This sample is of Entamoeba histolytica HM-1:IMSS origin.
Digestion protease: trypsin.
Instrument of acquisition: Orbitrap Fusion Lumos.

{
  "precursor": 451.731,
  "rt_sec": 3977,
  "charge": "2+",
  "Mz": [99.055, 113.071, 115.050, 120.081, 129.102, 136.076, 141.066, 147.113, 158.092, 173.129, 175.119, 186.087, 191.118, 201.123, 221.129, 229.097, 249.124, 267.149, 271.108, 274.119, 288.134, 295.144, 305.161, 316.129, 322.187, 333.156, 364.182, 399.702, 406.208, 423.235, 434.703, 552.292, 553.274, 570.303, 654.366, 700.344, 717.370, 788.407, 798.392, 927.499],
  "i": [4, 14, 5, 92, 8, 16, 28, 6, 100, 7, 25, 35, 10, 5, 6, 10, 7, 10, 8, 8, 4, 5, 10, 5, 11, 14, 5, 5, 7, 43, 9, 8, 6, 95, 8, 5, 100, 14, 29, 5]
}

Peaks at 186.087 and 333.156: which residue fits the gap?
A residue mass of 147.068, that of phenylalanine (F), matches the observed gap of 147.069.

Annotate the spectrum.
immonium F	120.081
a2	158.092
y1	175.119
b2	186.087
internal FT-CO	221.129
internal FT	249.124
internal FF-CO	267.149
internal FF	295.144
a3	305.161
b3-NH3	316.129
y2	322.187
b3	333.156
y3-NH3	406.208
y3	423.235
y4-H2O	552.292
y4-NH3	553.274
y4	570.303
y5-NH3	700.344
y5	717.370
y6	788.407

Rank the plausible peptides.
NAFFTFR
Match confidence: secure, 99%

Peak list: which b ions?
b2 and b3.

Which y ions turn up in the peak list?
y1, y2, y3, y4, y5 and y6.

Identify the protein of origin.
fumarate hydratase (EHI_150390, C4M220), residues 376 to 382 (shared; other genes: 1).